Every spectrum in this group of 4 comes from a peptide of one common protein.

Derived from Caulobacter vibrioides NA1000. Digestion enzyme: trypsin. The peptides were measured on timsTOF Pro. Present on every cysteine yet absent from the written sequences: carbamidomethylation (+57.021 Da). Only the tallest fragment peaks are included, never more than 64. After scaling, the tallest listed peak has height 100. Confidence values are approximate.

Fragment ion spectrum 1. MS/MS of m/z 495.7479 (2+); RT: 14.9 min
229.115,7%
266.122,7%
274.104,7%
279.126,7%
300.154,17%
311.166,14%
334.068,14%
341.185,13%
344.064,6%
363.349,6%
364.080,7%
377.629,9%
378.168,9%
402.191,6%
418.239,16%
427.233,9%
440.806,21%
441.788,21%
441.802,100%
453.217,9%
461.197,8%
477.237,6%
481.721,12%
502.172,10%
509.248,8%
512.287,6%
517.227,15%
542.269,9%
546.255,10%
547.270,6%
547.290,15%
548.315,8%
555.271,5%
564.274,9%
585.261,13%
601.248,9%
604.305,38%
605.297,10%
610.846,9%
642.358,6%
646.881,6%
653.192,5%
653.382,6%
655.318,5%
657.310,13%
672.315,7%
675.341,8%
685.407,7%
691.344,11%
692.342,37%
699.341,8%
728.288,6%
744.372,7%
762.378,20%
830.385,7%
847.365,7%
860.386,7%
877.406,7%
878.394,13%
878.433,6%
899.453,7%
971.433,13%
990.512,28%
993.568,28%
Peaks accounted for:
604.305 y6
762.378 y8
300.154 b3
418.239 y4
547.290 y5
691.344 y7
877.406 y9
744.372 y8-H2O
860.386 y9-NH3
229.115 b2
Sequence: LDASGETAAR [confident, 99%]

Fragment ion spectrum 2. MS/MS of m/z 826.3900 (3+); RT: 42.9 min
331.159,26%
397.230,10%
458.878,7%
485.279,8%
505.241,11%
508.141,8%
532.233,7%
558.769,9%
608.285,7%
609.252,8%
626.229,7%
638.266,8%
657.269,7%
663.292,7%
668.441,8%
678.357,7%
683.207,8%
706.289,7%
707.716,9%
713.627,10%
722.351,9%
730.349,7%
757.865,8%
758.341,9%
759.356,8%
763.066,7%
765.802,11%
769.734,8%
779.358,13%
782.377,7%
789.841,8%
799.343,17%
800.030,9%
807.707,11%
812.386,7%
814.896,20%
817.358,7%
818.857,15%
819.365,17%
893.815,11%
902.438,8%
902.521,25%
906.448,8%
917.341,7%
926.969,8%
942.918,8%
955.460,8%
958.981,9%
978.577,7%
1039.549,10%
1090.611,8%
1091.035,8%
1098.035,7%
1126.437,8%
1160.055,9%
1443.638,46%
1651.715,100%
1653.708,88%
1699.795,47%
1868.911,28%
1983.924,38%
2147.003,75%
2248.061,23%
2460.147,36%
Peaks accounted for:
1651.715 b16
2147.003 y19
1443.638 y12
1983.924 y18
1868.911 y17
331.159 b4
2248.061 y20
779.358 b8
505.241 y4
1160.055 y21^2
609.252 b6
906.448 y16^2
955.460 y8
Sequence: GTATYDGLAIAWACAEALHDTNR [confident, 99%]

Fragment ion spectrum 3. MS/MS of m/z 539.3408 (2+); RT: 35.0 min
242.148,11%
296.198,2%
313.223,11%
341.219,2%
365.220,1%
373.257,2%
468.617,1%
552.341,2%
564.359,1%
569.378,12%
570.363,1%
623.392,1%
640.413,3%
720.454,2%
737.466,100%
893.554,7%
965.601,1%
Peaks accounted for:
737.466 y7
569.378 y5
313.223 a4
242.148 b3
893.554 y9
640.413 y6
341.219 b4
373.257 y3
296.198 internal-PVV
623.392 y6-NH3
365.220 internal-VPAP
Sequence: LAGVPAPVVVR [confident, 99%]

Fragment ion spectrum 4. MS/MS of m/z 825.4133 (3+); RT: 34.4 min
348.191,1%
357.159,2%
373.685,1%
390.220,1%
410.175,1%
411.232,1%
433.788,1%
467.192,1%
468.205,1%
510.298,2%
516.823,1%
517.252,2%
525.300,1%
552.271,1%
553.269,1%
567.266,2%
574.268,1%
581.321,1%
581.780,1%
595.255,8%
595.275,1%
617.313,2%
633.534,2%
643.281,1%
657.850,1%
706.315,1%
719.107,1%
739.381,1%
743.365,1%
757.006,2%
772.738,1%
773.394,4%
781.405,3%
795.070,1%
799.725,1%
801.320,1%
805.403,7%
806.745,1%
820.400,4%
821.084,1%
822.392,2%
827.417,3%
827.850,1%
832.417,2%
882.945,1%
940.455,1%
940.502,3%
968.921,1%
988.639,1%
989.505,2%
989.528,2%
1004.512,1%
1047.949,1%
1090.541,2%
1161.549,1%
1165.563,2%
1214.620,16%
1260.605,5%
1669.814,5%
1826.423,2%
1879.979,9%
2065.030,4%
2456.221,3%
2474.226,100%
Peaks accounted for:
2474.226 precursor
1214.620 y11
1879.979 y18
595.255 b6
805.403 b8
1260.605 b13
1669.814 y16
2065.030 y20
940.502 y18^2
781.405 y7
989.505 y9
357.159 internal-PMAG
567.266 a6
510.298 y4
517.252 b10^2
410.175 b4
743.365 b15^2
348.191 internal-AYL
1161.549 b12
467.192 b5
581.321 y5
1004.512 y19^2
882.945 b18^2
Sequence: GTHNGQPIPMAGVPQHAAEAYLSK [confident, 99%]

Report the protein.
DNA mismatch repair protein MutS (mutS, Q9AC54).

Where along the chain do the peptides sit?
GTHNGQPIPMAGVPQHAAEAYLSK (67-90), LDASGETAAR (640-649), GTATYDGLAIAWACAEALHDTNR (739-761), LAGVPAPVVVR (819-829).

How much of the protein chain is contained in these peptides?
Of 903 residues, they cover 68 (8%).